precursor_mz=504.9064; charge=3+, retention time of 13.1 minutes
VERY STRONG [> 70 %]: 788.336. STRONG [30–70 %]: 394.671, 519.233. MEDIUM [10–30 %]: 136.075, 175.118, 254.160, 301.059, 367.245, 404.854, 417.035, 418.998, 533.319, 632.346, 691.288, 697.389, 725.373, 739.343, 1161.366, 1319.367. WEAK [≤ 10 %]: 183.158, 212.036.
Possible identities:
1. RPLPC[+57.0215]TPGDC[+57.0215]PSR | 0.99
Calculated monoisotopic mass: 1511.6973 Da
Bonds covered: 6 of 12
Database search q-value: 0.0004
Source protein: E3 ubiquitin-protein ligase CBL (CBL, P22681)
Species: Homo sapiens
Measured neutral mass: 1511.697 Da
Peak annotations:
175.12: y1
254.16: b2
367.25: b3
394.67: y7 2+
519.23: y4
691.29: y6
725.37: b6
788.34: y7

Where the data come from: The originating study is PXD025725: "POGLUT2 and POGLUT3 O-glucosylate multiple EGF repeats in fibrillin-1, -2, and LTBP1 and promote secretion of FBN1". Origin (species): Homo sapiens. Experimental condition: strain: HEK293T; material: recombinant protein purified from conditioned medium; genotype: wild type; protein: FBN2 C-terminal fragment. enzyme=trypsin. For these measurements the instrument was Q Exactive and fragmentation was done by HCD.